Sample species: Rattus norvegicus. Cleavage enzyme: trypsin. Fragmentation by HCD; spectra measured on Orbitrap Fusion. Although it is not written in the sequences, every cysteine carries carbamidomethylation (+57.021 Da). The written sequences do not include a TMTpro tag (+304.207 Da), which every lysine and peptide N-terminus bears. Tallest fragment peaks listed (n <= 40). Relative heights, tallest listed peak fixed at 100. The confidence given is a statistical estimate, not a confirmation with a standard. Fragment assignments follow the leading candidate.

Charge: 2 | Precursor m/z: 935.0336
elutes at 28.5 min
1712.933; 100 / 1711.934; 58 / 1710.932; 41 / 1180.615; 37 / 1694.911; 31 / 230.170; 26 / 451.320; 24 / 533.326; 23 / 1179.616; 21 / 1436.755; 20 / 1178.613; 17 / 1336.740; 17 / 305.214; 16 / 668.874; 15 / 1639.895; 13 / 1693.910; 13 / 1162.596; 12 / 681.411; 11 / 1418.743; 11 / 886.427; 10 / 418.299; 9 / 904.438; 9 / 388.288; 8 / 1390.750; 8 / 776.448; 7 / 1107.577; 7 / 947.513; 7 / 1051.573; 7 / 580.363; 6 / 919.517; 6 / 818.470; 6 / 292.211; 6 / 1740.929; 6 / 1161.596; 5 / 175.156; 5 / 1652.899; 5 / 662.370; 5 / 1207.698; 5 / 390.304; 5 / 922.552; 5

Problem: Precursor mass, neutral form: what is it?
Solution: That works out to 1868.053 Da: (m/z − 1.00728) × 2.

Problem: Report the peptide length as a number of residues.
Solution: 11 amino acid residues.

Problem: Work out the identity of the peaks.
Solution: 451.320 is y1 +K, 580.363 is y2 +E, 681.411 is y3 +T, 922.552 is y6 +AGI, 1207.698 is y8 +RE, 1336.740 is y9 +E, 668.874 is y9++, 418.299 is b1 +L, 533.326 is b2 +D, 662.370 is b3 +E, 818.470 is b4 +R, 947.513 is b5 +E, 1418.743 is b10, 390.304 is a1, 919.517 is a5, 1390.750 is a10, 305.214 is cleaved tag

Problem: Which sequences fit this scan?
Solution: LDEREAGITEK (0.99)

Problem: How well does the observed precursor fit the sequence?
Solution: We calculate m/z 935.0323, so the error is +1.4 ppm.

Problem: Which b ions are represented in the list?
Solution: b1, b2, b3, b4, b5 and b10.